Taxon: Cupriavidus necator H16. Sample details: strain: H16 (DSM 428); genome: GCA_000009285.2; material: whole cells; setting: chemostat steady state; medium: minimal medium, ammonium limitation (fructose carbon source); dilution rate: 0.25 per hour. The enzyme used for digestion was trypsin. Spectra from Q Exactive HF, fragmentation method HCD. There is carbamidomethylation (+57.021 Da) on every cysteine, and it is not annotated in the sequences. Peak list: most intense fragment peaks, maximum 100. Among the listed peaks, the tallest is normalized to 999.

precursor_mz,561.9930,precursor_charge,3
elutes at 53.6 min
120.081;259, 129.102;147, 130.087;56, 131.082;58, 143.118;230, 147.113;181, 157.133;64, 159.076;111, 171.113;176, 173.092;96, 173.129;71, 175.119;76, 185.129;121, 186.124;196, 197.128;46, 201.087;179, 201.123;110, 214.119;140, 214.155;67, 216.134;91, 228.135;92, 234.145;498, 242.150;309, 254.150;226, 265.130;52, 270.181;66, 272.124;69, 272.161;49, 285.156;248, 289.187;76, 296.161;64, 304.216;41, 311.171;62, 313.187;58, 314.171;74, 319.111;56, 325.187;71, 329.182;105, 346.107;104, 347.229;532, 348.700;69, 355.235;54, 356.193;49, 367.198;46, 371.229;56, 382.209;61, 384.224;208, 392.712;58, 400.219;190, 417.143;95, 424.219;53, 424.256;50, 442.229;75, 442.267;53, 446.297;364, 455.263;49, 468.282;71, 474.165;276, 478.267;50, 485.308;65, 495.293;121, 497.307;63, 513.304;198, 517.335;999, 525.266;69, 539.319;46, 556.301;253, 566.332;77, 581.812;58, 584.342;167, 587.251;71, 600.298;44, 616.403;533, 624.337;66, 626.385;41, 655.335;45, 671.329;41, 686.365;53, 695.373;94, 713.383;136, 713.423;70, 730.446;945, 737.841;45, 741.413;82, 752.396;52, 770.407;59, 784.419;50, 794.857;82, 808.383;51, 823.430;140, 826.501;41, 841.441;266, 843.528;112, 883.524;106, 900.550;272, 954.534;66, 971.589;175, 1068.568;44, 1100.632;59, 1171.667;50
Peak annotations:
147.113 y1
234.145 y2
347.229 y3
446.297 y4
517.335 y5
616.403 y6
730.446 y7
843.528 y8
900.550 y9
971.589 y10
1100.632 y11
1171.667 y12
159.076 b2
272.161 b3
400.219 b4
513.304 b5
584.342 b6
713.383 b7
784.419 b8
841.441 b9
954.534 b10
1068.568 b11
129.102 y1-H2O
130.087 y1-NH3
216.134 y2-H2O
713.423 y7-NH3
826.501 y8-NH3
883.524 y9-NH3
442.267 y9-NH3^2
254.150 b3-H2O
382.209 b4-H2O
495.293 b5-H2O
566.332 b6-H2O
695.373 b7-H2O
823.430 b9-H2O
131.082 a2
485.308 a5
143.118 internal GL-CO
157.133 internal LA-CO
171.113 internal GL
173.092 internal AE-CO
173.129 internal SL-CO
185.129 internal LA
186.124 internal NV-CO
201.087 internal AE
201.123 internal SL
214.119 internal NV
214.155 internal LQ-CO
228.135 internal LN
242.150 internal LQ
270.181 internal VAV
272.124 internal AEA
285.156 internal GLN
296.161 internal LAE-H2O
311.171 internal SLQ-H2O
313.187 internal QLA
314.171 internal LAE
329.182 internal SLQ
355.235 internal LQL
356.193 internal AGLN
371.229 internal AVLS
384.224 internal GLNV
442.229 internal QLAE
Proposed peptide: ASLQLAEAGLNVAVLSK
Match confidence: 99%
Error: +0.3 ppm; Matched intensity: 79%; Backbone bonds with an ion: 15 of 16; Source protein: Succinate dehydrogenase flavoprotein subunit (sdhA, Q0K8F9); Location: 27-43; Organism: Cupriavidus necator